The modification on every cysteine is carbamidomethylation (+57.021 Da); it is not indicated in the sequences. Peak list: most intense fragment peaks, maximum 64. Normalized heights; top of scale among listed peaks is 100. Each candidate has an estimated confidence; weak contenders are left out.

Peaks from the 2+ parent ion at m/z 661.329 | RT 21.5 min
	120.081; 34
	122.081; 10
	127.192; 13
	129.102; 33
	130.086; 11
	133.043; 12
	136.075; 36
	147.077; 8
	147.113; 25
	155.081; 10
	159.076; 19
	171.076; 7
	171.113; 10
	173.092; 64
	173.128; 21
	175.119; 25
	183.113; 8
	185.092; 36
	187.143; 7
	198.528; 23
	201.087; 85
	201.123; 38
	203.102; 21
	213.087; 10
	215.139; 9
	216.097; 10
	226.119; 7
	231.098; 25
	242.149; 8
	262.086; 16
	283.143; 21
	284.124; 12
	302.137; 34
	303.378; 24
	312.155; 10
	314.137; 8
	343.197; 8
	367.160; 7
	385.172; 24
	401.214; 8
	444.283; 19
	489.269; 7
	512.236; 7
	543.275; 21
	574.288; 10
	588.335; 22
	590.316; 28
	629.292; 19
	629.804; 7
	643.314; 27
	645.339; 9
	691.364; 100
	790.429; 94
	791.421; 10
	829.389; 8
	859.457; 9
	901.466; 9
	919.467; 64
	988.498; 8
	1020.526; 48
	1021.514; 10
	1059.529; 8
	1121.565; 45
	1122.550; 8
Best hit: AETTEVTTENVK
ID confidence: 0.99
Chemical formula: C54H92N14O24
Theoretical neutral mass: 1320.6409 Da
Share of listed intensity explained: 61%
Backbone bonds with an ion: 8 of 11
Order not fixed by the main ion series: A1-E2, E9-V11
Interpreted peaks: y1-H2O (129.102); y1-NH3 (130.086); y1 (147.113); a2 (173.092); int. VT-CO (173.128); int. VT-H2O (183.113); int. TT-H2O (185.092); b2 (201.087); int. VT (201.123); int. TT (203.102); int. ET-H2O (213.087); int. ET (231.098); b3-H2O (284.124); b3 (302.137); y3-NH3 (343.197); b4-H2O (385.172); y4 (489.269); y5 (590.316); y6 (691.364); y7 (790.429); y8-H2O (901.466); y8 (919.467); y9 (1020.526); y10 (1121.565)

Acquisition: The protease used was trypsin. The technique used to fragment the peptides was HCD.